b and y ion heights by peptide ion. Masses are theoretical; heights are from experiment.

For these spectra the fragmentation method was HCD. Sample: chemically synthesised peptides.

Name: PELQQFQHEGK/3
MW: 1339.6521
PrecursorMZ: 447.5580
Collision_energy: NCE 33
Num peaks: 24
147.11 22 y1
204.13 49 y2
227.10 100 b2
235.62 14 y4++
299.65 2 y5++
333.18 33 y3
340.19 43 b3
373.19 13 y6++
437.21 5 y7++
468.25 49 b4
470.24 86 y4
501.24 12 y8++
504.75 5 b8++
557.79 37 y9++
569.27 6 b9++
596.30 33 b5
597.78 6 b10++
598.29 34 y5
622.31 24 y10++
743.37 7 b6
745.36 40 y6
871.43 3 b7
873.42 28 y7
1001.48 8 y8

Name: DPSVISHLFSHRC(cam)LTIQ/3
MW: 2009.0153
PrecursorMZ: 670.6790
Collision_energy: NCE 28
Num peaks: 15
147.08 100 y1
213.09 5 b2
260.16 5 y2
300.12 7 b3
399.19 2 b4
512.27 2 b5
637.84 1 y10++
706.37 3 y11++
749.88 9 y12++
790.42 3 y6
806.42 22 y13++
825.41 3 b14++
855.96 13 y14++
875.94 10 b15++
899.48 15 y15++

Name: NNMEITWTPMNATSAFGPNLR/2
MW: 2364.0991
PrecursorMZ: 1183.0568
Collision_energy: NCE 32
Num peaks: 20
175.12 4 y1
229.09 23 b2
360.13 14 b3
489.18 23 b4
499.30 3 y4
556.32 12 y5
602.26 5 b5
703.39 4 y6
774.43 4 y7
861.46 6 y8
962.51 6 y9
990.43 3 b8
1033.54 4 y10
1147.59 7 y11
1278.63 2 y12
1375.68 100 y13
1476.73 43 y14
1662.81 23 y15
1763.85 24 y16
1876.94 5 y17

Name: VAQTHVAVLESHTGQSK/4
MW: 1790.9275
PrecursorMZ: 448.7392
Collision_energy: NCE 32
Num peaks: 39
147.11 20 y1
171.11 62 b2
234.14 29 y2
260.64 2 y5++
269.14 6 b5++
299.17 2 b3
318.68 2 b6++
329.17 32 y6++
354.20 4 b7++
362.20 4 y3
372.69 53 y7++
419.22 41 y4
419.23 41 y12+++
437.21 14 y8++
464.91 34 y13+++
493.75 42 y9++
498.60 32 y14+++
520.27 100 b15+++
520.27 100 y5
537.28 36 b5
541.28 10 y15+++
543.28 25 y10++
549.28 1 b16+++
564.96 86 y16+++
578.80 47 y11++
628.34 28 y12++
636.35 10 b6
657.33 34 y6
696.87 27 y13++
707.38 36 b7
744.36 50 y7
747.39 22 y14++
806.45 3 b8
811.42 1 y15++
873.41 37 y8
986.49 26 y9
1085.56 8 y10
1156.60 21 y11
1255.66 8 y12

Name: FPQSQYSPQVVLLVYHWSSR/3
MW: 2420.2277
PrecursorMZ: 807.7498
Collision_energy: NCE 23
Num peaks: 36
175.12 4 y1
245.13 25 b2
262.15 5 y2
336.66 11 y5++
349.18 11 y3
373.19 23 b3
418.20 19 y6++
460.22 18 b4
467.73 12 y7++
524.27 12 y8++
535.26 30 y4
580.81 24 y9++
588.28 36 b5
630.35 14 y10++
672.32 49 y5
679.88 4 y11++
751.34 25 b6
792.44 58 y13++
835.38 100 y6
835.95 57 y14++
838.37 17 b7
917.49 81 y15++
934.45 62 y7
943.99 23 b16++
981.52 31 y16++
1025.03 73 y17++
1037.03 7 b17++
1047.54 54 y8
1063.48 20 b9
1080.55 18 b18++
1089.06 28 y18++
1160.62 30 y9
1162.55 22 b10
1259.69 6 y10
1261.62 11 b11
1374.71 7 b12